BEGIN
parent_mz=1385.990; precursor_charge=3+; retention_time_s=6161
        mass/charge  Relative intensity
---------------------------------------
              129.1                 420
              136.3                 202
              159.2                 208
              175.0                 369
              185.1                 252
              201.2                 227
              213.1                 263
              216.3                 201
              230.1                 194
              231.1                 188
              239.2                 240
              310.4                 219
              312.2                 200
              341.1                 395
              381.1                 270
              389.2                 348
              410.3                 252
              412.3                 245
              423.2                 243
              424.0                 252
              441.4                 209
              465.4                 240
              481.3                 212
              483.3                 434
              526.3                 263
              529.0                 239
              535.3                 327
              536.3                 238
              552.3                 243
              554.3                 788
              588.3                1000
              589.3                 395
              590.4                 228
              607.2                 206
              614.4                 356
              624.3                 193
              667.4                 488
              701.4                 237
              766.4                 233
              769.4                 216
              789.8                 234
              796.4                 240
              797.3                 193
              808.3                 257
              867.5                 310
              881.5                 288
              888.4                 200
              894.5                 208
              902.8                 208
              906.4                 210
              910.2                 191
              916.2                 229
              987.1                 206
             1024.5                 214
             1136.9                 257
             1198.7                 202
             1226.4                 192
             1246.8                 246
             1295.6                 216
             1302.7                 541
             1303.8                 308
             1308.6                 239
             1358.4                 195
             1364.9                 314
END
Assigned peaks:
- y1, 175.0
- y6, 588.3
- y7, 701.4
- b4, 483.3
- b5, 554.3
- b6, 667.4
- b8, 867.5
- a5, 526.3
- b7 or b24³⁺, 796.4
- imm W, 159.2
- y6+i, 589.3
Plausible peptides:
#1 MLTHAIEAVGPDVLANTHQSGGGEDFSWYLEEIPGAMGR - toss-up
Observed mass: 4154.948 Da

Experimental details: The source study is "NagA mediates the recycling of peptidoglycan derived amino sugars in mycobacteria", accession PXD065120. Origin (species): Mycolicibacterium smegmatis. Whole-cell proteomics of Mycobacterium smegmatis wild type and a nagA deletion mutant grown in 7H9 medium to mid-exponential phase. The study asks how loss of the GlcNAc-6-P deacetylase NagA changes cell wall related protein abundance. Proteins were digested with trypsin. The spectra were recorded on Orbitrap Fusion. Fragments were measured at unit resolution, so match them within 0.5 m/z.